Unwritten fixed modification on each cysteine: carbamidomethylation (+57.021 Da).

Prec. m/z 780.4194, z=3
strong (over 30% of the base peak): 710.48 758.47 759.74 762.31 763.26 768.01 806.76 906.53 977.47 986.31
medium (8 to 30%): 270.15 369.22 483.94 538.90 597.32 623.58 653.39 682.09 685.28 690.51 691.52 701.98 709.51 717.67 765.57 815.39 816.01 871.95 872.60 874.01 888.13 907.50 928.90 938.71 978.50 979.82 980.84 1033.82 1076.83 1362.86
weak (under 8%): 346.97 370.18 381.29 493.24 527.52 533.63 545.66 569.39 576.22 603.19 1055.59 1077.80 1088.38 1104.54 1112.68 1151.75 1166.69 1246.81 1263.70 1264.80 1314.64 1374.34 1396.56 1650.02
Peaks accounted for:
y3: 381.29
y6: 690.51
y8: 906.53
y9: 977.47
y10: 1076.83
y10²⁺: 538.90
y14²⁺: 758.47
y15²⁺: 815.39
y16²⁺: 871.95
y17²⁺: 928.90
y18²⁺: 986.31
b3: 270.15
b4: 369.22
b6: 597.32
b7: 710.48
b12: 1263.70
b13: 1362.86
b13²⁺: 682.09
b14²⁺: 717.67
b15²⁺: 768.01
b16: 1650.02
b17²⁺: 874.01
b12-H2O²⁺: 623.58
a6: 569.39
y6 M+1: 691.52
y8 M+1: 907.50
y9 M+1: 978.50
y10 M+1: 1077.80
b12 M+1: 1264.80
Best match: [Formyl]-AIGVDLLNNPDLVATDPVISFK
Estimated confidence: 0.85
Next best: nothing close
Modified residues: formylation on the N-terminus | Error: -2.4 ppm | Share of listed intensity explained: 53% | Bonds covered: 13 of 21 | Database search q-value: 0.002 | Neutral mass: 2338.236 Da

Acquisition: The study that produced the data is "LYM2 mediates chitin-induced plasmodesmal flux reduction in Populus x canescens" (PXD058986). Biological source: Populus tremula x Populus alba. Recorded for this sample: strain: INRA 717-1B4; material: leaf; extract: chitin bead affinity pull-down, SDS-PAGE gel slice in-gel tryptic digest. enzyme=trypsin. Note that the instrument was LTQ Orbitrap Velos. Expect fragment mass errors of up to 0.5 m/z.